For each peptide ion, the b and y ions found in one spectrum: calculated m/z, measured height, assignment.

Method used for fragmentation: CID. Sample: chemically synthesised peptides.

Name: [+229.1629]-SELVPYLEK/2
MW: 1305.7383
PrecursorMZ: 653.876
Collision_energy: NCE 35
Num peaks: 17
276.155 12 y2
317.202 3 b1
374.716 13 y6^2+
389.239 17 y3
446.245 32 b2
495.779 1 y8^2+
552.303 6 y4
559.329 100 b3
649.356 1 y5
658.397 62 b4
748.424 4 y6
755.450 5 b5
861.508 6 y7
918.513 51 b6
990.551 3 y8
1031.597 32 b7
1160.640 27 b8

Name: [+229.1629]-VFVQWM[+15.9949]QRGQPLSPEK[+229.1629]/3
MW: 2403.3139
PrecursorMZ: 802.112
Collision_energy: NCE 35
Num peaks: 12
329.239 33 b1
376.276 67 y1
476.307 33 b2
602.371 100 y3
689.403 67 y4
703.434 33 b4
753.398 67 b10^2+
899.540 100 y6
901.982 33 b13^2+
1015.030 33 b15^2+
1038.549 100 y15^2+
1084.620 33 y8

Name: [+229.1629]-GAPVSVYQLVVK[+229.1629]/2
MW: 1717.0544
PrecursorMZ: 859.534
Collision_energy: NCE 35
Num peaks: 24
287.192 26 b1
358.229 83 b2
376.276 97 y1
455.282 9 b3
475.344 100 y2
554.350 48 b4
574.413 69 y3
641.382 60 b5
680.924 6 y10^2+
687.497 49 y4
716.442 1 y11^2+
740.450 83 b6
815.555 34 y5
903.514 38 b7
978.619 91 y6
1031.572 62 b8
1077.687 22 y7
1144.656 61 b9
1164.719 56 y8
1243.725 73 b10
1263.787 6 y9
1342.793 58 b11
1360.840 99 y10
1431.877 7 y11

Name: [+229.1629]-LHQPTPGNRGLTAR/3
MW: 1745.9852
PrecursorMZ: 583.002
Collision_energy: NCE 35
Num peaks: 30
175.119 11 y1
230.648 36 y4^2+
304.690 34 b3^2+
337.209 20 y6^2+
343.254 45 b1
347.204 2 y3
353.216 5 b4^2+
394.230 23 y7^2+
403.740 18 b5^2+
452.266 14 b6^2+
460.288 2 y4
471.267 27 y9^2+
480.313 70 b2
517.309 25 y5
521.791 5 y10^2+
537.798 2 b8^2+
570.318 100 y11^2+
608.372 77 b3
615.849 18 b9^2+
634.347 36 y12^2+
673.410 2 y6
700.902 5 b11^2+
702.876 77 y13^2+
705.424 2 b4
751.425 20 b12^2+
786.944 50 b13^2+
787.453 64 y7
806.472 16 b5
941.528 5 y9
1139.628 5 y11

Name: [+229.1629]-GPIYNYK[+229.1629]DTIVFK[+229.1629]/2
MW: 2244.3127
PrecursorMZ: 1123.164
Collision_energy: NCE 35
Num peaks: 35
376.276 25 y1
384.244 1 b2
497.328 15 b3
523.344 52 y2
622.413 35 y3
647.882 5 b7^2+
654.918 2 y7^2+
660.392 17 b4
705.395 53 b8^2+
735.497 10 y4
736.450 10 y8^2+
755.919 25 b9^2+
774.435 22 b5
793.471 13 y9^2+
812.461 40 b10^2+
836.544 94 y5
861.995 48 b11^2+
875.003 9 y10^2+
931.545 3 y11^2+
935.529 28 b12^2+
937.498 15 b6
951.571 27 y6
980.071 61 y12^2+
1294.756 19 b7
1308.829 18 y7
1409.783 100 b8
1471.892 13 y8
1510.831 12 b9
1585.935 19 y9
1623.915 24 b10
1722.983 28 b11
1748.999 11 y10
1862.083 2 y11
1870.052 13 b12
1959.135 4 y12

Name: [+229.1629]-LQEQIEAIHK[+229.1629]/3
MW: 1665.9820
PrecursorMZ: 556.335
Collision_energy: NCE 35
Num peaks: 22
257.171 36 y2^2+
313.713 9 y3^2+
343.254 4 b1
349.232 14 y4^2+
376.276 51 y1
413.753 5 y5^2+
470.295 4 y6^2+
471.313 11 b2
513.335 100 y2
534.324 3 y7^2+
600.355 10 b3
626.419 18 y3
646.364 25 b9^2+
662.875 1 y9^2+
697.456 14 y4
728.414 42 b4
826.498 8 y5
841.498 14 b5
939.582 1 y6
970.541 13 b6
1041.578 26 b7
1154.662 20 b8

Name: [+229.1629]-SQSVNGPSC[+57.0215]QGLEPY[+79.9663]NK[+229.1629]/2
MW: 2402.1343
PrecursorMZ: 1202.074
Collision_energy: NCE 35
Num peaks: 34
376.276 6 y1
445.261 5 b2
490.319 3 y2
532.293 8 b3
631.361 14 b4
733.348 3 y3
745.404 26 b5
801.365 1 y11^2+
802.426 16 b6
829.876 6 y12^2+
830.401 100 y4
886.897 1 y13^2+
899.478 2 b7
936.432 1 y14^2+
959.444 1 y5
979.948 1 y15^2+
986.510 8 b8
1043.977 1 y16^2+
1072.528 6 y6
1129.549 24 y7
1146.541 9 b9
1257.608 5 y8
1274.600 13 b10
1331.621 6 b11
1417.638 3 y9
1444.705 22 b12
1504.670 5 y10
1573.748 83 b13
1601.723 9 y11
1658.745 12 y12
1772.788 10 y13
1871.856 2 y14
1913.830 3 b15
1958.888 3 y15

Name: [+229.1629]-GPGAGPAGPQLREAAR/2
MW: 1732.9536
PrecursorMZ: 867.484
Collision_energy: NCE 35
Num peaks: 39
287.192 25 b1
317.193 32 y3
384.244 4 b2
441.266 33 b3
446.236 23 y4
499.281 4 y9^2+
512.303 73 b4
534.799 5 y10^2+
569.324 62 b5
583.325 7 y11^2+
602.337 7 y5
611.836 11 y12^2+
644.870 36 b12^2+
647.355 11 y13^2+
666.377 7 b6
675.865 4 y14^2+
709.391 55 b13^2+
715.421 29 y6
724.392 84 y15^2+
737.414 73 b7
744.910 52 b14^2+
780.428 100 b15^2+
794.436 71 b8
843.480 4 y7
891.489 3 b9
940.532 12 y8
997.554 18 y9
1019.547 39 b10
1068.591 4 y10
1132.631 25 b11
1165.644 17 y11
1222.665 17 y12
1288.732 21 b12
1293.702 7 y13
1350.724 2 y14
1417.775 41 b13
1447.776 8 y15
1488.812 12 b14
1559.849 64 b15

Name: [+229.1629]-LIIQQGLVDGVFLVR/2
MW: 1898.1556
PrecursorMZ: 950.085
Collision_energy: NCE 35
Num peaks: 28
343.254 19 b1
387.271 2 y3
456.338 24 b2
534.340 5 y4
569.422 20 b3
633.408 8 y5
690.430 100 y6
697.481 22 b4
722.420 2 y13^2+
778.962 2 y14^2+
805.457 11 y7
825.540 23 b5
882.561 16 b6
904.525 12 y8
995.645 15 b7
1017.609 5 y9
1074.631 23 y10
1094.714 14 b8
1202.689 17 y11
1209.740 72 b9
1266.762 5 b10
1330.748 19 y12
1365.830 7 b11
1443.832 30 y13
1512.899 4 b12
1556.916 22 y14
1625.983 3 b13
1725.051 8 b14

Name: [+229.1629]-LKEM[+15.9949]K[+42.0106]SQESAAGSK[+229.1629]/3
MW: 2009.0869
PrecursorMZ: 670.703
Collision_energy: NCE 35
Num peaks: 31
300.700 2 b3^2+
376.276 21 y1
439.743 1 y7^2+
459.270 4 b5^2+
463.308 26 y2
471.349 5 b2
502.786 8 b6^2+
503.772 6 y8^2+
520.329 93 y3
547.288 2 y9^2+
566.815 11 b7^2+
591.366 64 y4
600.392 6 b3
631.337 33 b8^2+
632.341 9 y10^2+
662.403 22 y5
674.853 2 b9^2+
705.858 2 y11^2+
710.371 57 b10^2+
745.890 100 b11^2+
747.427 31 b4
749.435 23 y6
770.380 1 y12^2+
774.400 31 b12^2+
817.917 25 b13^2+
878.478 10 y7
917.533 5 b5
1004.565 4 b6
1006.537 2 y8
1093.569 3 y9
1132.623 2 b7